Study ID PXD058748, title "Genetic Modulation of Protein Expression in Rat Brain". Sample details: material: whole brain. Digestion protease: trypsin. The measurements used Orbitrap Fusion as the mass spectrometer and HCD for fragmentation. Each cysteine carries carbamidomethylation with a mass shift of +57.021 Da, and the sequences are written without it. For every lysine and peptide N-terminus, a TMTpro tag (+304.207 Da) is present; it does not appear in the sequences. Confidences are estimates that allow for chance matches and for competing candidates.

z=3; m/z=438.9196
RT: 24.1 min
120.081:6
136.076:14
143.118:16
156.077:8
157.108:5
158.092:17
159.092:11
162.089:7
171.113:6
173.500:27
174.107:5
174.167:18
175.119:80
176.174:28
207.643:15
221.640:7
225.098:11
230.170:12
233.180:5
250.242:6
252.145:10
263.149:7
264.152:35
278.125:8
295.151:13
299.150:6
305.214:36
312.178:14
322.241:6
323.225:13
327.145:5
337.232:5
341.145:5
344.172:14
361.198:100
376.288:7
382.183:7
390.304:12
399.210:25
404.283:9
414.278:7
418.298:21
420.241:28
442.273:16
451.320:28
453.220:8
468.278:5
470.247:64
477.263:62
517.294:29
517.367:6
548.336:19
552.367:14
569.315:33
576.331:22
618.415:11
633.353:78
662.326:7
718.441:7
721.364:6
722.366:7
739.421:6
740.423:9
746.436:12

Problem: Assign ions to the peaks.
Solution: 175.119 = y1; 312.178 = y2; 399.210 = y3; 470.247 = y4; 569.315 = y5; 739.421 = y7; 420.241 = b1; 477.263 = b2; 576.331 = b3; 633.353 = b4; 746.436 = b5; 157.108 = y1-H2O; 158.092 = y1-NH3; 295.151 = y2-NH3; 382.183 = y3-NH3; 453.220 = y4-NH3; 548.336 = a3; 718.441 = a5; 143.118 = internal GL-CO; 171.113 = internal GL; 225.098 = internal SH; 305.214 = whole tag

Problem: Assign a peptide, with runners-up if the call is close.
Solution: DGVGLVASHR (confident, 99%)

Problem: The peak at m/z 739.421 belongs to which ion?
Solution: Peak at m/z 739.421, assigned y7: the last 7 residues (GLVASHR), charge 1+.

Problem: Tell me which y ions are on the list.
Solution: y1, y2, y3, y4, y5 and y7.

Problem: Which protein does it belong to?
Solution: Fibroblast growth factor receptor (Fgfr3, A0A0G2K210), residues 75 to 84.